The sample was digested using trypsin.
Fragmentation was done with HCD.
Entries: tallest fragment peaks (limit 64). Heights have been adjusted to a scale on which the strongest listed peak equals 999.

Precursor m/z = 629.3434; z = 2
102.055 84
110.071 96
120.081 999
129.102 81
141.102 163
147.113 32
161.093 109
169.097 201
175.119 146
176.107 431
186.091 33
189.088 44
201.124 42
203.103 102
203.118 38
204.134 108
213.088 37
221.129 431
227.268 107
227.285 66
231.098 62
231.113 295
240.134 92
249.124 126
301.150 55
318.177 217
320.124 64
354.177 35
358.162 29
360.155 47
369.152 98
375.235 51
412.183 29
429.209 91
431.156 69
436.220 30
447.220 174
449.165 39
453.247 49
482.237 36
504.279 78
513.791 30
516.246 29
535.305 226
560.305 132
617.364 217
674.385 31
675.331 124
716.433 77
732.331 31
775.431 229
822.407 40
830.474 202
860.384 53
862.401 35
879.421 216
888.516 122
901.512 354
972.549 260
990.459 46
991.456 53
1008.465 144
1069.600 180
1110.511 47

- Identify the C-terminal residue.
  Arginine, symbol R.

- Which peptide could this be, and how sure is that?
  TSPAANVLETVR (confidence 0.99)

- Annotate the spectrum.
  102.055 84 immonium E
110.071 96 ?
120.081 999 ?
129.102 81 ?
141.102 163 ?
147.113 32 ?
161.093 109 a2
169.097 201 ?
175.119 146 y1
176.107 431 ?
186.091 33 ?
189.088 44 b2
201.124 42 ?
203.103 102 ?
203.118 38 ?
204.134 108 ?
213.088 37 ?
221.129 431 ?
227.268 107 ?
227.285 66 ?
231.098 62 ?
231.113 295 ?
240.134 92 internal PAA
249.124 126 ?
301.150 55 ?
318.177 217 ?
320.124 64 ?
354.177 35 internal PAAN
358.162 29 ?
360.155 47 ?
369.152 98 ?
375.235 51 y3
412.183 29 ?
429.209 91 ?
431.156 69 ?
436.220 30 ?
447.220 174 ?
449.165 39 ?
453.247 49 internal PAANV
482.237 36 ?
504.279 78 y4
513.791 30 ?
516.246 29 ?
535.305 226 y10^2
560.305 132 ?
617.364 217 y5
674.385 31 ?
675.331 124 ?
716.433 77 y6
732.331 31 ?
775.431 229 ?
822.407 40 ?
830.474 202 y7
860.384 53 ?
862.401 35 ?
879.421 216 ?
888.516 122 ?
901.512 354 y8
972.549 260 y9
990.459 46 ?
991.456 53 ?
1008.465 144 ?
1069.600 180 y10
1110.511 47 ?